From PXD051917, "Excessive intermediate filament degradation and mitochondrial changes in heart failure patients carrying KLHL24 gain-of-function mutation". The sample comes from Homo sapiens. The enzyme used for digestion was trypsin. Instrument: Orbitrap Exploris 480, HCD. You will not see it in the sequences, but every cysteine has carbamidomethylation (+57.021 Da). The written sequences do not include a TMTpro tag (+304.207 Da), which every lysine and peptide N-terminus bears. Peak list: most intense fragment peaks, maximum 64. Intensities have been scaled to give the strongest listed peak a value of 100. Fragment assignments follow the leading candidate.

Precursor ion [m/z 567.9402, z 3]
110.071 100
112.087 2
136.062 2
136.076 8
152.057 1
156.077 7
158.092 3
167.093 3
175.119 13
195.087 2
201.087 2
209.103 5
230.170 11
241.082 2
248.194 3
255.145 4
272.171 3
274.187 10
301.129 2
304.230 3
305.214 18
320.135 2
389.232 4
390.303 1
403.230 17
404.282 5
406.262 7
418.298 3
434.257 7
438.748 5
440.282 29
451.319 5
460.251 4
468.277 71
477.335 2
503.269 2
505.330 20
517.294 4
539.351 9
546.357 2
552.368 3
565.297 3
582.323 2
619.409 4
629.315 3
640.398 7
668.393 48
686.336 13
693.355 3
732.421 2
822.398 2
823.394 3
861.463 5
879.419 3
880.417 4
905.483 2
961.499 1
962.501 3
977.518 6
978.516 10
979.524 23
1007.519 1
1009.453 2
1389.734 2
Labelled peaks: 110.071 is immonium H, 305.214 is whole tag, 686.336 is y6, 175.119 is y1, 434.257 is b1, 406.262 is a1, 880.417 is y8, 255.145 is y2-NH3, 565.297 is b2, 272.171 is y2, 158.092 is y1-NH3, 823.394 is y7, 693.355 is b3, 879.419 is b5, 629.315 is y5, 112.087 is immonium R-NH3, 1009.453 is y9, 301.129 is internal GGW, 822.398 is b4
Interpretation: EMQEGHGGWNPR - 99%
Modifications: only the fixed ones; Precursor mass error: -1.5 ppm; Bond coverage: 9 of 11; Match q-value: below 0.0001; Source protein: E3 ubiquitin-protein ligase MIB2 (MIB2, Q96AX9); Protein positions: 274-285; Taxon: Homo sapiens; Residues the ladder does not order: G8-N10
Probably co-isolated: LQEGEVR, 2+, precursor 567.83. Ions: 274.187 is y2, 403.230 is y3, 460.251 is y4, 546.357 is b2, 732.421 is b4, 861.463 is b5